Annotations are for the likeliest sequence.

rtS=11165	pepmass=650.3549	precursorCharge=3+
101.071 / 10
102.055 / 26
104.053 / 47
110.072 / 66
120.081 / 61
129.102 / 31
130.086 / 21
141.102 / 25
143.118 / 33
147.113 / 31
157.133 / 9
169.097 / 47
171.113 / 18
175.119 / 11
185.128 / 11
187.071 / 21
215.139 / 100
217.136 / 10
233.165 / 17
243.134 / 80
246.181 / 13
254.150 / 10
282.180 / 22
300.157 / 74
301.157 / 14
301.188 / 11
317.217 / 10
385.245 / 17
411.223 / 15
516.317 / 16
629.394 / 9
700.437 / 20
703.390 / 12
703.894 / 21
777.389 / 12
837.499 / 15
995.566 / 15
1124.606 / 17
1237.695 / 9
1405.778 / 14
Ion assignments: y1 = 147.11 | y2 = 246.18 | y3 = 317.22 | y5 = 516.32 | y6 = 629.39 | y7 = 700.44 | y8 = 837.50 | y10 = 995.57 | y11 = 1124.61 | y12 = 1237.70 | y14 = 1405.78 | y14 2+ = 703.39 | b2 = 243.13 | b3 = 300.16 | y1-H2O = 129.10 | y1-NH3 = 130.09 | a2 = 215.14 | internal PA-CO = 141.10 | internal GI-CO = 143.12 | internal AL-CO = 157.13 | internal PA = 169.10 | internal GI = 171.11 | internal AL = 185.13 | internal EG = 187.07 | internal PAL = 282.18 | internal PALE = 411.22 | immonium Q = 101.07 | immonium E = 102.06 | immonium M = 104.05 | immonium H = 110.07 | y14 2+ 13C = 703.89
Call: IEGIMPALESAHAIAQAVK, probability 99%
Share of listed intensity explained: 84%
Backbone bonds with an ion: 13 of 18
Protein match: Tryptophan synthase beta chain (trpB, Q7WD04)

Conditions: The sample was prepared from Bordetella bronchiseptica. Recorded for this sample: material: cells; medium: Stainer-Scholte medium. Enzymatic digestion was performed using trypsin. Acquired on Q Exactive.